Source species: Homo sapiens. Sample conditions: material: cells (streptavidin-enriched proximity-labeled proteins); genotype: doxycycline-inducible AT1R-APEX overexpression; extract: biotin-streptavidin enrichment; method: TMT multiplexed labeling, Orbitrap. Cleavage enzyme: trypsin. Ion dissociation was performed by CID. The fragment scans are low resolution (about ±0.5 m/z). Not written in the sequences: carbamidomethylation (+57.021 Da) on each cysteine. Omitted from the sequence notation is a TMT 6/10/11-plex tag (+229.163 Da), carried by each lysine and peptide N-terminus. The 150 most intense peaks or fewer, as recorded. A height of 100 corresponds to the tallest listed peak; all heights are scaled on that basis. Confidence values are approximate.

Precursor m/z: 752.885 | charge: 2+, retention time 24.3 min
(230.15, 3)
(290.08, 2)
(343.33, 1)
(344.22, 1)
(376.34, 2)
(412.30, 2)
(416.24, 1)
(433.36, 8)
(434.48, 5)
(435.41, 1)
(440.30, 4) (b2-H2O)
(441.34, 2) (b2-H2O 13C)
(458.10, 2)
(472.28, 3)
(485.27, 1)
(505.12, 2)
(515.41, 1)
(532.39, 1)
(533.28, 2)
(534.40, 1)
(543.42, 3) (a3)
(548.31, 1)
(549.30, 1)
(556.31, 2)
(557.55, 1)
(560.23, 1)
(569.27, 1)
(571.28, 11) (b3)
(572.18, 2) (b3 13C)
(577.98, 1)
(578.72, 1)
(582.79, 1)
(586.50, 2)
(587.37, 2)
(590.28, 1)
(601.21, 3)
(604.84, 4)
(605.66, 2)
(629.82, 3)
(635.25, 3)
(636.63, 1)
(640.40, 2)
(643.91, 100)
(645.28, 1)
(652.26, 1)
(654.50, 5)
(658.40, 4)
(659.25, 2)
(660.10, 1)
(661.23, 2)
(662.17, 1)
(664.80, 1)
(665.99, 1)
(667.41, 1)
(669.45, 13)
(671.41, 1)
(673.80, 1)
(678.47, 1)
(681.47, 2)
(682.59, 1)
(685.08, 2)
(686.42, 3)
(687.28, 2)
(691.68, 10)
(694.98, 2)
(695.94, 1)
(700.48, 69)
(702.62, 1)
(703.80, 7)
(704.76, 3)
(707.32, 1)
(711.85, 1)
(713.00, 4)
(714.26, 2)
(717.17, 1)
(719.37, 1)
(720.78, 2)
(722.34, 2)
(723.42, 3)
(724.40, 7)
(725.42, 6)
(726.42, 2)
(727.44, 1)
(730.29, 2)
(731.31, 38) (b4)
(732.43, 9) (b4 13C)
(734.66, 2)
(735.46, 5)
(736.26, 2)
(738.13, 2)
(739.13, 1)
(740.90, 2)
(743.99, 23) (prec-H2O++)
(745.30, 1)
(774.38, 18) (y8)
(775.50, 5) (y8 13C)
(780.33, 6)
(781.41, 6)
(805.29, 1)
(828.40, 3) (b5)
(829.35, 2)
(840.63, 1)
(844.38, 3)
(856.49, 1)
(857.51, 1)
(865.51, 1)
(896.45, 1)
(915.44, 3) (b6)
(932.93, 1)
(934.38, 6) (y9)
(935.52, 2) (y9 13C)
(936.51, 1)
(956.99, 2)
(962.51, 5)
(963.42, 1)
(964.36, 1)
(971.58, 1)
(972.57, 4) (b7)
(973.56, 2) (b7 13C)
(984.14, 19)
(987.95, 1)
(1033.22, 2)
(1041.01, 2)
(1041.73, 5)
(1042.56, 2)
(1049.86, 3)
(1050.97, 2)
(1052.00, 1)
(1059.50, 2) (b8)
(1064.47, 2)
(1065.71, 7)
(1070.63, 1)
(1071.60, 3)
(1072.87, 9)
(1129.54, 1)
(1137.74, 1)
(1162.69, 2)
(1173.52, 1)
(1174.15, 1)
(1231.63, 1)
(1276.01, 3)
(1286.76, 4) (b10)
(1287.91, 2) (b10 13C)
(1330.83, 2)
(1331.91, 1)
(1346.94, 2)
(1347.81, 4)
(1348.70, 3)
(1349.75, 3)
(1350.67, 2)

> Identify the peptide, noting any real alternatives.
NNLCPSGSNIIS
Chance of being right: 99%